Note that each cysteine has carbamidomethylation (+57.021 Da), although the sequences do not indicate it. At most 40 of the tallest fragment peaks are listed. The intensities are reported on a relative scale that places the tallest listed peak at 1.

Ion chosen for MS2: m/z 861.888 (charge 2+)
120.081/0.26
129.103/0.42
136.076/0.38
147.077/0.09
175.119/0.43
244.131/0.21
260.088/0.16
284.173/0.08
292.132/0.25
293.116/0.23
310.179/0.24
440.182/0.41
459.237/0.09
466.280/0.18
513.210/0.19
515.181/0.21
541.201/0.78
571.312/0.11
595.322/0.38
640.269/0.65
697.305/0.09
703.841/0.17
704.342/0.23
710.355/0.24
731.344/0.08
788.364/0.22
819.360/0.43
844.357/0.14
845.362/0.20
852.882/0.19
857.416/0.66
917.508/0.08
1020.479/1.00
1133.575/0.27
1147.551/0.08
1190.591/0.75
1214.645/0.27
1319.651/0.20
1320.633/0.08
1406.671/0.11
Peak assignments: 175.119: y1 +R, 466.280: y3 +YK, 595.322: y4 +E, 710.355: y5 +D, 857.416: y6 +F, 1020.479: y7 +Y, 1133.575: y8 +L, 1190.591: y9 +G, 1319.651: y10 +E, 1406.671: y11 +S, 703.841: y11++, 515.181: b6-H2O, 852.882: p-H2O++, 260.088: int(SGD), 293.116: int(EY), 120.081: imm(F), 136.076: imm(Y), 704.342: y11++ isotope
Leading candidate: GSGDSEGLYFDEYKR
Assignment confidence: 0.99
PTMs: none | Molecular formula: C75H107N19O28 | Calculated monoisotopic mass: 1721.7533 Da | Intensity explained: 54% | Protein: Xaa-Pro dipeptidyl-peptidase C-terminal domain-containing protein (NEMVEDRAFT_v1g136834, A7SXL0) | Location: 79-93 | Neutral mass: 1721.761 Da | Order not fixed by the main ion series: G1-D4, Y13-K14

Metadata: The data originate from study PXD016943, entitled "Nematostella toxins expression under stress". The sample was obtained from Nematostella vectensis. Sample conditions: material: whole polyps (3 females pooled); strain: North Carolina population; treatment: control (20 °C, normal conditions). Cleaved with trypsin. Data were collected with HCD fragmentation on Q Exactive.